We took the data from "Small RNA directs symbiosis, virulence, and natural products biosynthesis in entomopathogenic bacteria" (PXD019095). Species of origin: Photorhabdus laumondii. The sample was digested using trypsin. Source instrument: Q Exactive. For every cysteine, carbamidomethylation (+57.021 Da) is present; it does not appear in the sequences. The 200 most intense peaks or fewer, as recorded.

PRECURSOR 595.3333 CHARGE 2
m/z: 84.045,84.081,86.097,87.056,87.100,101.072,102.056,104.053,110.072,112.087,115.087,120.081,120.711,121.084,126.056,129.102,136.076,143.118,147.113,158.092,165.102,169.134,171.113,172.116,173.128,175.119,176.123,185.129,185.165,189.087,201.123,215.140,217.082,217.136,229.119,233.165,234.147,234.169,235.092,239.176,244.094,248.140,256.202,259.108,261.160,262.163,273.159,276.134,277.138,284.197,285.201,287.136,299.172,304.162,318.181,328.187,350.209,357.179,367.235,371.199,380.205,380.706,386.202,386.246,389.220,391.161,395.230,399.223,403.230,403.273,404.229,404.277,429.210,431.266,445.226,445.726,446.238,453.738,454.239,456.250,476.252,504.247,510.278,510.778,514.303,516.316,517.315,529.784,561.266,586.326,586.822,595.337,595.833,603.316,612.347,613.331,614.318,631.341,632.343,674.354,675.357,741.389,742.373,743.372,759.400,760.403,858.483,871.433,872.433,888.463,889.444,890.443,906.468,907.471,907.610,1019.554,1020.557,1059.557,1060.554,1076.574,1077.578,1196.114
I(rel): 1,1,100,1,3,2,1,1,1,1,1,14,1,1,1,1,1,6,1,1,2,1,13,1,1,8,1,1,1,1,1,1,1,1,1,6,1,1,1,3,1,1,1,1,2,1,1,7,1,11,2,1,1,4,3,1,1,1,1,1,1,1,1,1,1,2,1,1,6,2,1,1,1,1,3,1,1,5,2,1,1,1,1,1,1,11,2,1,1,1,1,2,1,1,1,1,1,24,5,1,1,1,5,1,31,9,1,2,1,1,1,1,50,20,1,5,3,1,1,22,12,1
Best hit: IGIFQDIVER
Estimated confidence: 99%
Runners-up: none
Elemental formula: C54H88N14O16
Calculated monoisotopic mass: 1188.6503 Da
Precursor mass error: +1.5 ppm
Share of listed intensity explained: 95%
Bonds covered: 9 of 9
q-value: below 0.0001
Taxon: Photorhabdus laumondii
Observed mass: 1188.652 Da
Peak assignments: {"84.045": "Imm-E-H2O", "86.097": "Imm-L/I", "87.100": "Imm-L/I+i", "101.072": "Imm-Q", "102.056": "Imm-E", "112.087": "Imm-R-NH3", "120.081": "Imm-F", "121.084": "Imm-F+i", "143.118": "a2", "158.092": "y1-NH3", "171.113": "b2", "172.116": "b2+i", "175.119": "y1", "176.123": "y1+i", "201.123": "internal DI-CO", "229.119": "internal DI", "233.165": "internal IF-CO", "234.169": "internal IF-CO+i", "244.094": "internal QD", "248.140": "internal FQ-CO", "256.202": "a3", "261.160": "internal IF", "262.163": "internal IF+i", "276.134": "internal FQ", "277.138": "internal FQ+i", "284.197": "b3", "285.201": "b3+i", "287.136": "y2-NH3", "304.162": "y2", "318.181": "internal GIF", "328.187": "internal DIV", "357.179": "internal QDI", "371.199": "y6-H2O^2", "380.205": "y6^2", "380.706": "y6^2+i", "386.202": "y3-NH3", "389.220": "internal IFQ", "391.161": "internal FQD", "403.230": "y3", "403.273": "a4", "404.229": "y3+i", "404.277": "a4+i", "431.266": "b4", "445.226": "y7-NH3^2", "445.726": "y7-NH3^2+i", "446.238": "internal GIFQ", "453.738": "y7^2", "454.239": "y7^2+i", "456.250": "internal QDIV", "504.247": "internal IFQD", "510.278": "y8^2", "510.778": "y8^2+i", "516.316": "y4", "517.315": "y4+i", "529.784": "y9-H2O^2", "586.326": "p-H2O^2", "586.822": "p-H2O^2+i", "595.337": "p^2", "595.833": "p^2+i", "613.331": "y5-H2O", "614.318": "y5-NH3", "631.341": "y5", "632.343": "y5+i", "674.354": "b6", "675.357": "b6+i", "741.389": "y6-H2O", "742.373": "y6-NH3", "743.372": "y6-NH3+i", "759.400": "y6", "760.403": "y6+i", "888.463": "y7-H2O", "889.444": "y7-NH3", "890.443": "y7-NH3+i", "906.468": "y7", "907.471": "y7+i", "1019.554": "y8", "1020.557": "y8+i", "1059.557": "y9-NH3", "1060.554": "y9-NH3+i", "1076.574": "y9", "1077.578": "y9+i"}